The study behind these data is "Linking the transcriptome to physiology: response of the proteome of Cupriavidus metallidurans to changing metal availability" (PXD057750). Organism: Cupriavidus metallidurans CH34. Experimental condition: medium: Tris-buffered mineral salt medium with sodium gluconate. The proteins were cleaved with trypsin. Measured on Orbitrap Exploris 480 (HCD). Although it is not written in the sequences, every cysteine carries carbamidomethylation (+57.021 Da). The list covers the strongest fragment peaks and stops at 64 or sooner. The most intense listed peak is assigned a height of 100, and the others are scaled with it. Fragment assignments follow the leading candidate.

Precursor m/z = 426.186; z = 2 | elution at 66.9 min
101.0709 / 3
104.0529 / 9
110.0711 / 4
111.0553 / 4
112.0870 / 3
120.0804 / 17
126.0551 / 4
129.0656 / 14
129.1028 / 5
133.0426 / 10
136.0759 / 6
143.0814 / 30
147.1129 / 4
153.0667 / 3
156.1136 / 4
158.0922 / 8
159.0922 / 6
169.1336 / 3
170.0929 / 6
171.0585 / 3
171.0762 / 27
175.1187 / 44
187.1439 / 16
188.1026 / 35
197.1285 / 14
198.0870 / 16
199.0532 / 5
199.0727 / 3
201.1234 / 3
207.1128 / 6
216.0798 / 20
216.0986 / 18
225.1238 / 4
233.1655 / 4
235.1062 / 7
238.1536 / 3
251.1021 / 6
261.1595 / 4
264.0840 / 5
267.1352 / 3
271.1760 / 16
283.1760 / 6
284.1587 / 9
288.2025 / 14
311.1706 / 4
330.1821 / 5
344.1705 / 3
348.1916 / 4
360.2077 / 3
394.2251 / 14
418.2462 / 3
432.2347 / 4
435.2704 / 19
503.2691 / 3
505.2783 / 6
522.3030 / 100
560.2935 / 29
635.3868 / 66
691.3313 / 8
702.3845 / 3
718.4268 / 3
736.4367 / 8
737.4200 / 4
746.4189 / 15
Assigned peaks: y1 +R (175.1187); y3 +AW (432.2347); y4 +A (503.2691); y5 +G (560.2935); y6 +M (691.3313); y1-NH3 (158.0922); y2-NH3 (344.1705); a1 (133.0426); a2 (264.0840); imm. M (104.0529); imm. R-NH3 (112.0870); imm. W (159.0922)
Hits:
- CMGAAWR	98%
Chemical formula: C35H54N12O9S2 | Monoisotopic mass: 850.3578 Da | Matched intensity: 18% | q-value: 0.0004 | From protein: Biotin synthase (bioB, Q1LS73) | Protein positions: 125-131 | Species: Cupriavidus metallidurans | Precursor neutral mass: 850.357 Da